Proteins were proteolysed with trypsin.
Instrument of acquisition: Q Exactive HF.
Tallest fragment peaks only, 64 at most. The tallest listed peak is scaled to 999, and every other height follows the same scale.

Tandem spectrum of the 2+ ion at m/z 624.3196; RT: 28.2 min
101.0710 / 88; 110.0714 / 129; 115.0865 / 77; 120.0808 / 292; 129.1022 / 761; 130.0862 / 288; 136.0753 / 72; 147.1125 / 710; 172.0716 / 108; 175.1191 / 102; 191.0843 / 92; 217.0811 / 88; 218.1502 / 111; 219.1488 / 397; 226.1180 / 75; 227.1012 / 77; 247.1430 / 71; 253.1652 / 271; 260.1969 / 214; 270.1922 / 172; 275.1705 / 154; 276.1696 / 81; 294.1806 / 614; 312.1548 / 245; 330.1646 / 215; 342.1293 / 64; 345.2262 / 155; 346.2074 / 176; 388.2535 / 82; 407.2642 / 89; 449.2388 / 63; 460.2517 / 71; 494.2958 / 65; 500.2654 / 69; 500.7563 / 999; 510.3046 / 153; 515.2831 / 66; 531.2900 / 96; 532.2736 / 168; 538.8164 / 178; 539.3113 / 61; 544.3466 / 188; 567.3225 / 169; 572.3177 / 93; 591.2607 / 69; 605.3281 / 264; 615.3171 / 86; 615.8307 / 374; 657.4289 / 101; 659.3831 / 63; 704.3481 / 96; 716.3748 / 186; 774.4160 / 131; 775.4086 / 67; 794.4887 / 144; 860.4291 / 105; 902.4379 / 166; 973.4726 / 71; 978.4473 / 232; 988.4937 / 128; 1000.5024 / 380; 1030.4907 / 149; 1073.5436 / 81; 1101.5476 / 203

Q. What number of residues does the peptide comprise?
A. Its length is 12 residues.

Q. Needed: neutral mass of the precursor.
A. The neutral mass is 1246.625 Da, from (m/z − 1.00728) × 2.

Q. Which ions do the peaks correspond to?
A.
| m/z | ion |
|---|---|
| 147.1125 | y1 +K |
| 218.1502 | y2 +A |
| 275.1705 | y3 +G |
| 346.2074 | y4 +A |
| 532.2736 | y6 +GE |
| 978.4473 | y10 |
| 270.1922 | b2 +LR |
| 716.3748 | b6 |
| 902.4379 | b8 +GE |
| 973.4726 | b9 +A |
| 1030.4907 | b10 +G |
| 1101.5476 | b11 +A |
| 129.1022 | y1-18 |
| 130.0862 | y1-17 |
| 253.1652 | b2-17 |
| 1073.5436 | a11 |
| 615.3171 | precursor-18^2 |
| 120.0808 | imm F |

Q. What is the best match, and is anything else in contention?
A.
1. LRPFSN(deam)GEAGAK (98%)